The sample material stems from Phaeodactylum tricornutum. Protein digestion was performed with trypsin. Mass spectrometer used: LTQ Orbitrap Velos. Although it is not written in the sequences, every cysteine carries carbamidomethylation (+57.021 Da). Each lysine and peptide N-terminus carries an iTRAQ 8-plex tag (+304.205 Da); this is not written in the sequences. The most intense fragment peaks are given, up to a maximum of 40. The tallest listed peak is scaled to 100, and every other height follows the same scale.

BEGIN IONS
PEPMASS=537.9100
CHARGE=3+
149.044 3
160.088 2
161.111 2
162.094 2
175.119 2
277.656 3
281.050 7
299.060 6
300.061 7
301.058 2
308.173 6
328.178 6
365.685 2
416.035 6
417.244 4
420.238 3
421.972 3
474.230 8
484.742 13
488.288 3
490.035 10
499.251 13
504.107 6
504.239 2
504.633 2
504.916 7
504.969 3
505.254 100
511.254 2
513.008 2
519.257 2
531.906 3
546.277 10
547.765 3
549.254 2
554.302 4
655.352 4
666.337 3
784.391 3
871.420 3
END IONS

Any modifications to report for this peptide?
Yes. On the peptide: phosphorylation on S3.

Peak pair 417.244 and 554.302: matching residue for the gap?
The peaks are 137.058 apart, matching histidine (H) with residue mass 137.059.

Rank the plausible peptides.
1) DGS[+79.9663]PSETHLER - 90%

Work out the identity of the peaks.
175.119 (y1), 417.244 (y3), 554.302 (y4), 277.656 (y4++), 655.352 (y5), 328.178 (y5++), 784.391 (y6), 871.420 (y7), 484.742 (y8++), 420.238 (b1), 519.257 (y9-H3PO4++), 547.765 (y10-H3PO4++), 546.277 (b3-H3PO4), 549.254 (b8-H3PO4++), 505.254 (parent-H3PO4+++), 531.906 (parent-H2O+++)

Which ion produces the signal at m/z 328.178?
The peak at m/z 328.178 is the ion y5++, which here means the last 5 residues (THLER), charge 2+.